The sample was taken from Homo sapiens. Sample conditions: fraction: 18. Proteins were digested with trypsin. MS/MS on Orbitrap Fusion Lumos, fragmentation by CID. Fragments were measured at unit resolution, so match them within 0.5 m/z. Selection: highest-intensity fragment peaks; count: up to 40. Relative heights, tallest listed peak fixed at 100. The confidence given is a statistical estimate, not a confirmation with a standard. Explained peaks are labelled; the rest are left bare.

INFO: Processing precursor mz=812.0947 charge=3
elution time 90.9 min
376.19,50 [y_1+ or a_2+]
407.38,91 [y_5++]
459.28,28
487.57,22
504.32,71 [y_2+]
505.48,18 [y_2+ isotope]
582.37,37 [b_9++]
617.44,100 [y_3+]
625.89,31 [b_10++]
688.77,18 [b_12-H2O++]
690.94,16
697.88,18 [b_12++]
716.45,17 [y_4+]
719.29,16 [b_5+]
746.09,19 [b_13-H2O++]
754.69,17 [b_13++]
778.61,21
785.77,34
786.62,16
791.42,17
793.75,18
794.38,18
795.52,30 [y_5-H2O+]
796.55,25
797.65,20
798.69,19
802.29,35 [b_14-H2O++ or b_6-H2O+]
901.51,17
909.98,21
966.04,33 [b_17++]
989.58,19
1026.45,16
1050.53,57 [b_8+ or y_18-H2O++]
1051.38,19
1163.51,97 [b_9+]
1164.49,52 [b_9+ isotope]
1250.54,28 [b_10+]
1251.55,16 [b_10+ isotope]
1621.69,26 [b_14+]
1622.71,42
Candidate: [TMT6plex]-SSEDATDDISSGNIPVLQK[TMT6plex]
Estimated confidence: confident, 99%
Modified residues: a TMT 6/10/11-plex tag on the N-terminus and a TMT 6/10/11-plex tag on K19 | Molecular formula: C97[13C]8H174N24[15N]2O39 | Theoretical neutral mass: 2433.2641 Da | Intensity explained: 69% | Cleavages seen: 9 of 18 | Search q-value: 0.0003 | Source protein: E3 ubiquitin-protein ligase MIB1 (MIB1, Q86YT6) | Protein positions: 918-936 | Organism: Homo sapiens | Order not fixed by the main ion series: S1-A5, T6-I9, S11-G12, Q18-K19